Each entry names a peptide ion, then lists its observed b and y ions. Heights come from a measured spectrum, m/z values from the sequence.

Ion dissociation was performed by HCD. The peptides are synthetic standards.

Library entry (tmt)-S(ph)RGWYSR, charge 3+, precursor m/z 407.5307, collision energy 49
175.119 100 (y1)
262.151 60 (y2)
277.138 4 (b2++)
425.214 75 (y3)
480.221 2 (b5++)
611.294 12 (y4)
668.315 24 (y5)

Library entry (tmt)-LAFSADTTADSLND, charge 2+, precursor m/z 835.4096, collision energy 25
248.088 100 (y2)
343.254 11 (b1)
361.172 25 (y3)
414.291 18 (b2)
448.204 11 (y4)
561.360 26 (b3)
648.392 18 (b4)
719.429 31 (b5)
834.456 54 (b6)
935.504 59 (b7)
1036.551 57 (b8)
1107.588 57 (b9)
1222.615 59 (b10)
1309.647 51 (b11)
1422.731 39 (b12)

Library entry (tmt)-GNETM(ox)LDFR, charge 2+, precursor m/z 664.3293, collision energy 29
175.119 4 (y1)
322.187 100 (y2)
530.277 4 (b3)
631.325 3 (b4)
778.360 3 (b5)
798.381 2 (y6)
891.444 2 (b6)
1006.471 47 (b7)
1153.540 1 (b8)

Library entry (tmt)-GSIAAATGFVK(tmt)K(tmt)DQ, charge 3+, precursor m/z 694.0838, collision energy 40
147.076 39 (y1)
287.192 27 (b1)
374.224 68 (b2)
487.308 66 (b3)
488.813 7 (y4++)
538.347 14 (y5++)
558.345 100 (b4)
619.361 41 (y3)
629.382 98 (b5)
640.392 16 (y7++)
690.916 14 (y8++)
700.419 48 (b6)
726.435 16 (y9++)
731.445 14 (b11++)
761.953 7 (y10++)
797.472 16 (y11++)
801.467 23 (b7)
854.014 9 (y12++)
858.488 23 (b8)
976.619 20 (y4)
1005.557 20 (b9)
1075.688 9 (y5)
1104.625 18 (b10)
1279.777 16 (y7)
1380.825 14 (y8)
1522.899 7 (y10)

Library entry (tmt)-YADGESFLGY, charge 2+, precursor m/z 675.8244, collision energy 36
182.081 24 (y1)
239.103 18 (y2)
352.187 3 (y3)
393.234 9 (b1)
464.271 10 (b2)
579.298 36 (b3)
636.319 17 (b4)
765.362 49 (b5)
852.394 100 (b6)
999.462 51 (b7)
1112.546 6 (b8)
1169.568 3 (b9)

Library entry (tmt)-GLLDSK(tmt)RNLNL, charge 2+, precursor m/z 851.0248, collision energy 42
246.145 3 (y2)
287.192 55 (b1)
400.276 47 (b2)
513.360 24 (b3)
536.842 6 (b6++)
537.335 35 (y7++)
614.893 14 (b7++)
628.387 100 (b4)
629.373 21 (y5)
651.391 6 (y9++)
671.914 10 (b8++)
715.419 11 (b5)
728.456 8 (b9++)
785.477 25 (b10++)
986.631 4 (y6)
1072.677 7 (b6)
1073.663 59 (y7)
1188.690 13 (y8)
1301.774 11 (y9)

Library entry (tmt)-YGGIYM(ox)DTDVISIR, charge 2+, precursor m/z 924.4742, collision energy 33
175.119 45 (y1)
288.203 7 (y2)
375.235 12 (y3)
393.234 43 (b1)
450.255 15 (b2)
488.319 8 (y4)
507.276 24 (b3)
587.388 100 (y5)
620.361 42 (b4)
702.414 10 (y6)
783.424 28 (b5)
803.462 61 (y7)
918.489 10 (y8)
930.459 5 (b6)
1045.486 12 (b7)
1065.525 2 (y9)
1261.561 11 (b9)
1455.715 3 (y13)